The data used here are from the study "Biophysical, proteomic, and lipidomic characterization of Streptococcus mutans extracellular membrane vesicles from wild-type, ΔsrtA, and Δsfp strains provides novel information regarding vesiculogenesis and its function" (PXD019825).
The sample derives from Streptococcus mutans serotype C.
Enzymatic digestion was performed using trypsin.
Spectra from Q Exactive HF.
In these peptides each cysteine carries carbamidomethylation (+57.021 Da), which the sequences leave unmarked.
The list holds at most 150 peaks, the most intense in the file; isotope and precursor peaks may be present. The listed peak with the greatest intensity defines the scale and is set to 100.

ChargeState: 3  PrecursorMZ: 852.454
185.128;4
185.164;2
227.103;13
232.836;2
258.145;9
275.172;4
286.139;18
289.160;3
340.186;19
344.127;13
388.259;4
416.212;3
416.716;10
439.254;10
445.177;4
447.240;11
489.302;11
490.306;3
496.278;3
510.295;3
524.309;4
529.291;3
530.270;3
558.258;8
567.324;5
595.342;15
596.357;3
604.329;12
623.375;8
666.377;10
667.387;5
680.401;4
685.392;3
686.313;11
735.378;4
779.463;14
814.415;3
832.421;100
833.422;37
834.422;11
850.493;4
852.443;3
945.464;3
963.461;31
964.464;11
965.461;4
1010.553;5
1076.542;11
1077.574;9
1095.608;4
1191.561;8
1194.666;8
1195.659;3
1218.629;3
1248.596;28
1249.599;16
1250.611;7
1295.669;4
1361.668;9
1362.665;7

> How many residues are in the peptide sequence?
Residues: 25.

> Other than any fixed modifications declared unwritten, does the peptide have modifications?
No modification to report.

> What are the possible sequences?
IAPELVGVASTGVIGDLMPMDTLQK (confident)

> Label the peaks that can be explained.
b2 = 185.13 | PE internal = 227.10 | y2-17 = 258.15 | y2 = 275.17 | IGD internal = 286.14 | PEL internal = 340.19 | PMD internal = 344.13 | y3 = 388.26 | y7(2+) = 416.72 | PELV internal = 439.25 | PMDT internal = 445.18 | y4 = 489.30 | y4 13C = 490.31 | PELVG internal = 496.28 | b5 = 524.31 | y9-17(2+) = 530.27 | PMDTL internal = 558.26 | PELVGV internal = 595.34 | y5 = 604.33 | b6 = 623.38 | b7 = 680.40 | PMDTLQ internal = 686.31 | y6 = 735.38 | b8 = 779.46 | y7-18 = 814.42 | y7 = 832.42 | y7 13C = 833.42 | y7 13C2 = 834.42 | b9 = 850.49 | y8-18 = 945.46 | y8 = 963.46 | y8 13C = 964.46 | y8 13C2 = 965.46 | y9 = 1076.54 | b12-18 = 1077.57 | b12 = 1095.61 | y10 = 1191.56 | b13 = 1194.67 | y11 = 1248.60 | y11 13C = 1249.60 | y11 13C2 = 1250.61 | y12 = 1361.67 | y12 13C = 1362.67